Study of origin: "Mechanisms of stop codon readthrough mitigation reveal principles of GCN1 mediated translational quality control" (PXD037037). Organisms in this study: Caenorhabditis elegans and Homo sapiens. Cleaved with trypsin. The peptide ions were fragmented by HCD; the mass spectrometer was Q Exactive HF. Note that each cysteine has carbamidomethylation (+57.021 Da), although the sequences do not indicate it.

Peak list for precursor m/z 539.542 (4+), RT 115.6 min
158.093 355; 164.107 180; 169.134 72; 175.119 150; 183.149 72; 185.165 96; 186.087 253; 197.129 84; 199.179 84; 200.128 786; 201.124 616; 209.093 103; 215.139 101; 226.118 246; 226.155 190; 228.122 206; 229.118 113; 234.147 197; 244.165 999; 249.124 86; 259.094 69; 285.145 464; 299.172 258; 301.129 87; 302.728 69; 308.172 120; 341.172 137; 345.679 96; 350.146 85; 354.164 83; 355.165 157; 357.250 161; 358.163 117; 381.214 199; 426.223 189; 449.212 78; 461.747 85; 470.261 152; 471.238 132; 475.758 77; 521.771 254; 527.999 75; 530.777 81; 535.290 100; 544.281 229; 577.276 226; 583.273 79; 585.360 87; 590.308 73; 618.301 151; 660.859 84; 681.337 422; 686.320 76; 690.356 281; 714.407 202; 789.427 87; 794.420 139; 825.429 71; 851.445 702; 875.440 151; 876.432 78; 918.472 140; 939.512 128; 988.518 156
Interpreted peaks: 244.165 = y2, 158.093 = a2, 690.356 = internal PDHVQI, 299.172 = b3, 186.087 = b2, 577.276 = internal PDHVQ, 714.407 = y6, 226.155 = y2-H2O, 357.250 = y3, 988.518 = b9, 470.261 = y8++, 875.440 = b8, 939.512 = y8, 358.163 = internal EEV, 535.290 = parent-NH3++++, 585.360 = y5, 350.146 = internal PDH, 461.747 = y8-NH3++, 583.273 = internal PQEEV, 449.212 = internal PDHV, 825.429 = y7-NH3
Best match: NALPDHVQIVEPQEEVLPK
Conf.: confident
Competing matches: nothing close
Chemical formula: C96H155N25O31 | Intensity explained: 35% | Cleavages seen: 9 of 18 | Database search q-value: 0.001 | Source protein: Small ribosomal subunit protein uS3 (rps-3, P48152) | Position in protein: 204-222 | Residues the ladder does not order: N1-A2, P4-Q8, V10-E11, P12-Q13, E15-V16, P18-K19